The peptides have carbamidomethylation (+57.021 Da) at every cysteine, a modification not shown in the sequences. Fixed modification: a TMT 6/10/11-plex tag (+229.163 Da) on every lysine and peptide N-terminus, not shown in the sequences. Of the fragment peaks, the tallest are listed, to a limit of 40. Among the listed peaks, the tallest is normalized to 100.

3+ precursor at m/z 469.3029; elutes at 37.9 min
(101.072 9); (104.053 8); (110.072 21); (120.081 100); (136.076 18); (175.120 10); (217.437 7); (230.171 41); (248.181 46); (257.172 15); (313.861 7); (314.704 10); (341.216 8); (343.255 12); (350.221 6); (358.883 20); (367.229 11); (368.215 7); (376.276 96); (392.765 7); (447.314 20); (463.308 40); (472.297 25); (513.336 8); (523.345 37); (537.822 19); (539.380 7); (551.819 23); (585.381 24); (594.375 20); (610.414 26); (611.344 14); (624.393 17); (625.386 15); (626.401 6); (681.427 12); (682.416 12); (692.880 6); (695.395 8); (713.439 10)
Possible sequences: {"RIEAIFAK": 0.90}
PTMs: only the fixed ones
Molecular formula: C60[13C]8H114N14[15N]2O15
Calculated mass: 1404.8859 Da
Precursor error: +0.7 ppm
Bonds covered: 5 of 7
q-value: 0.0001
Protein match: Calmodulin regulated spectrin-associated protein family, member 3 (Camsap3, A0A8I6AHT4)
Protein positions: 650-657
Protein's organism: Rattus norvegicus
Measured neutral mass: 1404.887 Da
Stretches of unproven order: R1-E3
Assignments:
(101.072 9) (n/a); (104.053 8) (n/a); (110.072 21) (n/a); (120.081 100) (F immonium); (136.076 18) (n/a); (175.120 10) (n/a); (217.437 7) (n/a); (230.171 41) (intact tag); (248.181 46) (n/a); (257.172 15) (n/a); (313.861 7) (n/a); (314.704 10) (b3++); (341.216 8) (b4-H2O++); (343.255 12) (n/a); (350.221 6) (b4++); (358.883 20) (n/a); (367.229 11) (n/a); (368.215 7) (n/a); (376.276 96) (y1); (392.765 7) (n/a); (447.314 20) (y2); (463.308 40) (n/a); (472.297 25) (n/a); (513.336 8) (n/a); (523.345 37) (n/a); (537.822 19) (n/a); (539.380 7) (n/a); (551.819 23) (n/a); (585.381 24) (n/a); (594.375 20) (y3); (610.414 26) (n/a); (611.344 14) (n/a); (624.393 17) (n/a); (625.386 15) (n/a); (626.401 6) (n/a); (681.427 12) (b4-H2O); (682.416 12) (b4-NH3); (692.880 6) (n/a); (695.395 8) (n/a); (713.439 10) (n/a)

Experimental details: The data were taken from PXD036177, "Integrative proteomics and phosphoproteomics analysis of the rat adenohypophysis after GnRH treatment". Sample organism: Rattus norvegicus. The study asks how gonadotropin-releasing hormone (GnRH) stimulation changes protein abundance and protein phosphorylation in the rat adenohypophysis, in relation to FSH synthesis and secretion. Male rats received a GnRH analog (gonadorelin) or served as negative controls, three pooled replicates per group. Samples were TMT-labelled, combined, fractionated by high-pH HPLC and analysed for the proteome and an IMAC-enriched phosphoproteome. The enzyme used for digestion was trypsin. Run on Q Exactive HF, fragmented with HCD.